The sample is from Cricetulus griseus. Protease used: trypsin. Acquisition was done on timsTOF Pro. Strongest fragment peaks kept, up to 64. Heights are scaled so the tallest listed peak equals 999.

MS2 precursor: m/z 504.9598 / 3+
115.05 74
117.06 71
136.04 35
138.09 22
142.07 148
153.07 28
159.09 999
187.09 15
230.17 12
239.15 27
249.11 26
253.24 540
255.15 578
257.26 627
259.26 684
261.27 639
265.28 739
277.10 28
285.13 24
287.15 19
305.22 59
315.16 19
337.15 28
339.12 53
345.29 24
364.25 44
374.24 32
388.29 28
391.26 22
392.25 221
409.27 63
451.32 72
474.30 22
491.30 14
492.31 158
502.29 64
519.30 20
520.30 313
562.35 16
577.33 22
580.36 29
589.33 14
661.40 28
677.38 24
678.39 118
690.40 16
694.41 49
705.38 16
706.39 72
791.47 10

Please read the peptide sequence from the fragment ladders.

Neutral precursor mass: 1511.858 Da, from m/z 504.9598 at charge 3+.

y ladder (C-terminus first), start = water + proton (19.018):
y1 451.32: +432.30 = K(+304.21)
y2 580.36: +129.04 = E
y3 694.41: +114.05 = N
Interval from the last y ion to the full peptide (MH+): 818.45 = residues left unassigned

Reading from the N-terminal end, the b series starts at a proton (1.007):
b1 392.25: +391.24 = S with the terminal +304.21
b2 520.30: +128.05 = Q
b3 706.39: +186.09 = W

Given the precursor mass, the b ion at 706.39 and the y ion at 694.41 break bonds that are 113.07 apart: L/I

The peptide (+304.21)-SQWLNEK(+304.21) is the match, with a theoretical mass of 1511.859 Da. The steps do not tell L from I, so the letters chosen there are not shown by the ladders.

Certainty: near certain
Peak identities:
| m/z | ion |
|---|---|
| 159.09 | immonium W |
| 520.30 | b2+ |
| 392.25 | b1+ |
| 492.31 | a2+ |
| 678.39 | a3+ |
| 451.32 | y1+ |
| 706.39 | b3+ |
| 502.29 | b2-H2O+ |
| 305.22 | whole tag |
| 694.41 | y3+ |
| 364.25 | a1+ |
| 580.36 | y2+ |
| 677.38 | y3-NH3+ |
| 562.35 | y2-H2O+ |